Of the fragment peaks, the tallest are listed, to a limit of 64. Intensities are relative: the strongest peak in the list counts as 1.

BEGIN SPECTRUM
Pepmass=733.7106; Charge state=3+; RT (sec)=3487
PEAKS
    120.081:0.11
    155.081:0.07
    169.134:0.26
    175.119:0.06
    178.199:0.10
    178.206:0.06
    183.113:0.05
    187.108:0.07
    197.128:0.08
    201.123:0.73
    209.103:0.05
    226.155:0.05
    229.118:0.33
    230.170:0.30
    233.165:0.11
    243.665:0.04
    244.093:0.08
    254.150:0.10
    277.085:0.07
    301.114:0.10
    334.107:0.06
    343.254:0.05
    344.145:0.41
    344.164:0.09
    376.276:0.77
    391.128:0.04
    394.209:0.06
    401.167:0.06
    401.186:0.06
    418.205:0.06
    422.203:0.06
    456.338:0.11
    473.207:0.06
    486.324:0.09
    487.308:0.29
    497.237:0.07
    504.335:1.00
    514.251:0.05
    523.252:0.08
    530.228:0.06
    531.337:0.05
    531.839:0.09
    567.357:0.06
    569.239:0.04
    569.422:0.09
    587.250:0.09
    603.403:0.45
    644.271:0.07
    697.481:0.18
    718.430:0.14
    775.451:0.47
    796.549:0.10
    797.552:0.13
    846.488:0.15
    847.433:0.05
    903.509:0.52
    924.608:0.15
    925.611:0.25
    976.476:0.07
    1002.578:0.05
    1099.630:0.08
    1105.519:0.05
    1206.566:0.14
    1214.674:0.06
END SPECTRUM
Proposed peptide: DIDLGPVM(+15.99)EGGPVGAGDVQK(+229.16) (95%)
Formula: C91[13C]4H156N23[15N]O33S; Mass error: +0.4 ppm; Cleavages seen: 12 of 19; Protein: Transport and Golgi organization protein 1 homolog (Mia3, Q8BI84); Residues: 1135-1154; Measured neutral mass: 2198.110 Da; Order not fixed by the main ion series: D1-I2, L4-G5, P6-G11
Fragment matches:
376.276: y1
504.335: y2
603.403: y3
718.430: y4
775.451: y5
846.488: y6
903.509: y7
1002.578: y8
1099.630: y9
229.118: b2
344.145: b3
514.251: b5
486.324: y2-H2O
487.308: y2-NH3
201.123: a2
155.081: internal GP
169.134: internal PV-CO
197.128: internal PV
244.093: internal EGG
254.150: internal GPV
277.085: internal M(+15.99)E
301.114: internal GAGD
334.107: internal M(+15.99)EG
344.164: internal PVM(+15.99)
391.128: internal M(+15.99)EGG
401.186: internal GPVM(+15.99)
473.207: internal PVM(+15.99)E
497.237: internal PVGAGD
530.228: internal PVM(+15.99)EG
587.250: internal PVM(+15.99)EGG
230.170: tag ion

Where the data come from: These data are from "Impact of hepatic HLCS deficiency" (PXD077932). In terms of species, the sample is from Mus musculus. The sample: run type: fraction series; material: liver; genotype: Hlcs floxed; time: 24 h fasted; tmt mix: eGFP-injected control and iCre-injected Hlcs liver knockout; fraction: 10. Digested with trypsin. Tandem mass spectra were obtained on Orbitrap Fusion Lumos by means of HCD fragmentation.